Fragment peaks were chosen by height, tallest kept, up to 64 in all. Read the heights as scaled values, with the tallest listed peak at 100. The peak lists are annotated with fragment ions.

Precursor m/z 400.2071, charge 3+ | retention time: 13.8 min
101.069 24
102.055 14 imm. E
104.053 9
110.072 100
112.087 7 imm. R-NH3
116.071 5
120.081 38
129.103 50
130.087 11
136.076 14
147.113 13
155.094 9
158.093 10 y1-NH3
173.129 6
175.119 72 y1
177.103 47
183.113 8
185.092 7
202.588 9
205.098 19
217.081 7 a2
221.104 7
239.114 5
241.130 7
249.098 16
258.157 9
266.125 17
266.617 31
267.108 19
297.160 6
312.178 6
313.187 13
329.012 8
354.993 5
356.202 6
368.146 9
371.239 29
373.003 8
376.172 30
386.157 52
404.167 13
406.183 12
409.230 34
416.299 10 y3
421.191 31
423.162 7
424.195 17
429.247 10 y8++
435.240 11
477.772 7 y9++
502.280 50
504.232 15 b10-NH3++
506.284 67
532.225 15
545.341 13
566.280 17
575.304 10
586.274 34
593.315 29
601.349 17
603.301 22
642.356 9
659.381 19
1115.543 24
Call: DEPPADGTLKR, 0.90
Molecular formula: C50H83N15O19; Theoretical neutral mass: 1197.5990 Da; Error: +0.4 ppm; Intensity explained: 12%; Cleavages seen: 4 of 10; Protein match: Serine/threonine-protein phosphatase 5 (Ppp5c, Q60676); Precursor neutral mass: 1197.599 Da; Order not fixed by the main ion series: D1-E2, P4-T8, L9-K10
Another precursor seems to contribute: HEHQVMLM(ox)R, 3+, precursor 399.53. Ions: b2 267.11 | b3 404.17 | y3 435.24 | b4 532.23 | y4 566.28

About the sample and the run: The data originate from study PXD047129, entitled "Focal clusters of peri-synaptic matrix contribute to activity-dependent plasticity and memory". The sample derives from Mus musculus. Protease used: trypsin. Analysis was carried out on Q Exactive HF.